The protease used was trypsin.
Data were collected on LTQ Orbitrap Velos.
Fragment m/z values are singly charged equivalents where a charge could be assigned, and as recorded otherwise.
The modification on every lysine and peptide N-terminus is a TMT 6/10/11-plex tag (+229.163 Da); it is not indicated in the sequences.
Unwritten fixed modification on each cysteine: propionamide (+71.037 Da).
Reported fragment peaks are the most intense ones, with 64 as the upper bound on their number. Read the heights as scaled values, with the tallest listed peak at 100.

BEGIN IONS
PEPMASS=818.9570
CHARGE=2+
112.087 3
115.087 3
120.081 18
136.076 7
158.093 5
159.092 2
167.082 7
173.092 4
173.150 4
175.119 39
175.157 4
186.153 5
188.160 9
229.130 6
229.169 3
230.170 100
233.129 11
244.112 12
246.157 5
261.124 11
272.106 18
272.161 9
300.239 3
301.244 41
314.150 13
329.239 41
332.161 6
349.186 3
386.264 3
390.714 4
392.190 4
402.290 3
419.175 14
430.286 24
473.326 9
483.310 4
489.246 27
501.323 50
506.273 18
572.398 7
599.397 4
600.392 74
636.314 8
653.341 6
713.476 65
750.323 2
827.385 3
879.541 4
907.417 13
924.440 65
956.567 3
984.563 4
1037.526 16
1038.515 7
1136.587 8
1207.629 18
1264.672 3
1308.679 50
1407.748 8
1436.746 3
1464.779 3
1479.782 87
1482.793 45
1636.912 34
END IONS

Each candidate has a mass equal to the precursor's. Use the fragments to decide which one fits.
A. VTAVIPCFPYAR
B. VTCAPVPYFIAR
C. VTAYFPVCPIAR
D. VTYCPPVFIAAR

A, namely VTAVIPCFPYAR. Ion types: b and y; matched: 15 for A, 6 for B, 8 for C and 6 for D.

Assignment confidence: 99%
Peak annotations: cleaved tag at 230.170, b4+ at 600.392, b5+ at 713.476, y7+ at 924.440, b3+ at 501.323, y11+ at 1308.679, b1+ at 329.239, a1+ at 301.244, y1+ at 175.119, precursor+ at 1636.912, y4-NH3+ at 489.246, b2+ at 430.286, int PC at 272.106, y4+ at 506.273, immonium F at 120.081, y10+ at 1207.629, y8+ at 1037.526, int PCF at 419.175, y7-NH3+ at 907.417, int PC-CO at 244.112, int PY-CO at 233.129, int PY at 261.124, a3+ at 473.326, int TAV at 272.161, y9+ at 1136.587, y5-NH3+ at 636.314, immonium Y at 136.076, a4+ at 572.398, y2-NH3+ at 229.130, int PYA at 332.161, y5+ at 653.341, y2+ at 246.157, y1-NH3+ at 158.093, int TA at 173.092, b3-H2O+ at 483.310, y3-NH3+ at 392.190, immonium R-NH3 at 112.087, a2+ at 402.290, y6+ at 827.385, int PCFPYA at 750.323